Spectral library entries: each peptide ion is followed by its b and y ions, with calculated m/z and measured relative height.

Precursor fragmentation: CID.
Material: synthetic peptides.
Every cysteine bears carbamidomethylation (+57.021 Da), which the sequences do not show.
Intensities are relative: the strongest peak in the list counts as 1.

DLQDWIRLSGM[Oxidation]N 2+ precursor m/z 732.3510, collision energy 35
[229.118:0.02] [b2]
[280.096:0.06] [y2]
[337.118:0.28] [y3]
[357.177:0.04] [b3]
[424.150:0.21] [y4]
[472.204:0.07] [b4]
[537.234:0.32] [y5]
[564.296:0.03] [b9^2]
[592.807:0.04] [b10^2]
[618.296:0.18] [y10^2]
[658.283:0.46] [b5]
[666.324:0.71] [b11^2]
[674.838:0.15] [y11^2]
[693.335:0.89] [y6]
[771.367:0.41] [b6]
[806.419:0.35] [y7]
[927.468:0.43] [b7]
[992.498:0.13] [y8]
[1040.552:0.56] [b8]
[1107.525:0.19] [y9]
[1127.584:1.00] [b9]
[1184.606:0.08] [b10]
[1235.584:0.03] [y10]
[1331.641:0.02] [b11]

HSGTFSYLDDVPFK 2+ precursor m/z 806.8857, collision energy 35
[294.181:0.05] [y2]
[383.167:0.03] [b4]
[391.234:0.73] [y3]
[490.302:0.88] [y4]
[530.236:0.08] [b5]
[605.329:0.37] [y5]
[617.268:0.08] [b6]
[720.356:0.12] [y6]
[738.356:0.02] [y13^2]
[780.331:0.14] [b7]
[833.440:0.12] [y7]
[893.415:0.09] [b8]
[996.504:0.13] [y8]
[1008.442:0.40] [b9]
[1083.536:0.22] [y9]
[1123.469:1.00] [b10]
[1222.537:0.88] [b11]
[1230.604:0.15] [y10]
[1319.590:0.02] [b12]
[1331.652:0.06] [y11]
[1388.673:0.50] [y12]
[1466.659:0.06] [b13]
[1475.705:0.27] [y13]

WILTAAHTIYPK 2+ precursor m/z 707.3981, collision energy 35
[244.166:0.24] [y2]
[300.171:0.32] [b2]
[407.229:0.27] [y3]
[413.255:0.13] [b3]
[447.745:0.04] [b8^2]
[450.751:0.04] [y8^2]
[501.274:0.13] [y9^2]
[504.287:0.02] [b9^2]
[514.302:0.09] [b4]
[520.313:0.08] [y4]
[557.816:1.00] [y10^2]
[585.340:0.12] [b5]
[614.358:0.15] [y11^2]
[621.361:0.20] [y5]
[634.345:0.06] [b11^2]
[656.377:0.11] [b6]
[758.420:0.41] [y6]
[793.436:0.09] [b7]
[829.457:0.53] [y7]
[894.483:0.09] [b8]
[900.494:0.45] [y8]
[1001.541:0.79] [y9]
[1007.567:0.21] [b9]
[1114.625:0.98] [y10]
[1170.631:0.54] [b10]
[1267.683:0.02] [b11]

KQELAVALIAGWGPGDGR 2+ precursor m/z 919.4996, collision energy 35
[347.167:0.01] [y3]
[386.203:0.03] [b3]
[404.189:0.02] [y4]
[483.803:0.02] [b9^2]
[499.287:0.06] [b4]
[501.242:0.19] [y5]
[519.321:0.01] [b10^2]
[558.263:0.45] [y6]
[570.325:0.11] [b5]
[634.841:0.03] [y13^2]
[640.872:0.06] [b12^2]
[669.393:0.30] [b6]
[670.359:0.06] [y14^2]
[726.902:0.02] [y15^2]
[740.430:0.22] [b7]
[744.342:0.26] [y7]
[746.420:0.02] [b15^2]
[791.423:0.02] [y16^2]
[801.364:1.00] [y8]
[803.933:0.02] [b16^2]
[832.444:0.01] [b17^2]
[853.514:0.35] [b8]
[855.452:0.13] [y17^2]
[872.401:0.93] [y9]
[966.598:0.49] [b9]
[985.485:0.46] [y10]
[1037.635:0.59] [b10]
[1094.657:0.17] [b11]
[1098.569:0.40] [y11]
[1169.606:0.68] [y12]
[1268.675:0.40] [y13]
[1280.736:0.39] [b12]
[1337.758:0.17] [b13]
[1339.712:0.25] [y14]
[1434.810:0.02] [b14]
[1452.796:0.11] [y15]
[1491.832:0.01] [b15]
[1581.838:0.10] [y16]
[1606.859:0.22] [b16]
[1663.880:0.02] [b17]

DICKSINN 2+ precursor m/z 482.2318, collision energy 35
[229.118:0.37] [b2]
[247.104:0.09] [y2]
[302.642:0.01] [b5^2]
[359.184:0.12] [b6^2]
[360.188:0.04] [y3]
[368.176:0.28] [y6^2]
[389.149:0.15] [b3]
[416.205:0.15] [b7^2]
[424.718:0.10] [y7^2]
[447.220:0.11] [y4]
[517.244:0.05] [b4]
[575.315:0.24] [y5]
[604.276:0.06] [b5]
[717.360:0.20] [b6]
[735.345:1.00] [y6]
[831.403:0.18] [b7]

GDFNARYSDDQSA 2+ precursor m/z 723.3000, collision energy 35
[305.146:0.03] [y3]
[420.173:0.03] [y4]
[434.167:0.02] [b4]
[505.204:0.04] [b5]
[535.199:0.04] [y5]
[563.742:0.02] [y10^2]
[571.231:0.05] [b10^2]
[622.231:0.06] [y6]
[635.260:0.49] [b11^2]
[637.276:0.08] [y11^2]
[661.305:0.33] [b6]
[678.776:1.00] [b12^2]
[785.295:0.11] [y7]
[824.369:0.13] [b7]
[911.401:0.16] [b8]
[941.396:0.08] [y8]
[1012.433:0.07] [y9]
[1026.427:0.18] [b9]
[1126.476:0.04] [y10]
[1141.454:0.15] [b10]
[1269.513:0.14] [b11]

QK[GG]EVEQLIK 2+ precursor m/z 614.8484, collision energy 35
[260.197:0.30] [y2]
[371.204:0.09] [b2]
[373.281:0.31] [y3]
[428.712:0.01] [b6^2]
[485.254:0.07] [b7^2]
[500.246:0.06] [b3]
[501.340:0.63] [y4]
[541.796:0.03] [b8^2]
[550.819:0.11] [y8^2]
[599.315:0.03] [b4]
[630.382:0.99] [y5]
[728.357:0.06] [b5]
[729.451:0.67] [y6]
[856.416:0.02] [b6]
[858.493:1.00] [y7]
[969.500:0.07] [b7]
[1082.584:0.14] [b8]

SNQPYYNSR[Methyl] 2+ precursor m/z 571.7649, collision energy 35
[202.082:0.05] [b2]
[276.167:0.02] [y2]
[330.141:0.17] [b3]
[358.672:0.02] [y5^2]
[390.210:0.07] [y3]
[407.198:0.03] [y6^2]
[471.227:0.22] [y7^2]
[553.273:0.06] [y4]
[590.257:0.02] [b5]
[716.336:0.05] [y5]
[753.320:0.02] [b6]
[813.389:1.00] [y6]
[941.448:0.05] [y7]

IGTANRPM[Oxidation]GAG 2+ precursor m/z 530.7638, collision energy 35
[171.113:0.02] [b2]
[204.098:0.02] [y3]
[272.160:0.07] [b3]
[343.198:0.07] [b4]
[351.133:0.04] [y4]
[355.701:0.02] [b7^2]
[395.187:0.02] [y8^2]
[429.219:0.13] [b8^2]
[445.711:0.63] [y9^2]
[448.186:0.71] [y5]
[457.241:0.40] [b5]
[457.729:0.23] [b9^2]
[474.222:0.45] [y10^2]
[493.248:1.00] [b10^2]
[604.287:0.16] [y6]
[613.342:0.37] [b6]
[710.394:0.07] [b7]
[718.330:0.59] [y7]
[789.367:0.28] [y8]
[857.430:0.11] [b8]
[890.415:0.13] [y9]
[914.451:0.13] [b9]
[947.436:0.17] [y10]